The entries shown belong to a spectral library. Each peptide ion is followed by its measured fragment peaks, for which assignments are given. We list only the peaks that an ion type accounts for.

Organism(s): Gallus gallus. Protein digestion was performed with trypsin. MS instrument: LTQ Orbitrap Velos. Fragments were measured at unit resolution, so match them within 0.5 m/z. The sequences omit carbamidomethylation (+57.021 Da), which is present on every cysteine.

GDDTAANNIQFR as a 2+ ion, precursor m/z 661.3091
322.15[55%] y2
389.10[19%] b4
442.14[30%] b5-H2O
450.45[100%] y3
451.46[27%] y3 isotope
460.37[21%] b5
513.28[29%] b6-H2O
518.16[22%] y9^2
531.47[20%] b6
563.38[40%] y4
575.58[19%] y10^2
677.52[45%] y5
678.46[15%] y5 isotope
791.49[85%] y6
792.49[25%] y6 isotope
855.50[23%] b9-NH3
862.57[93%] y7
872.64[15%] b9
933.66[31%] y8
Match confidence: 0.99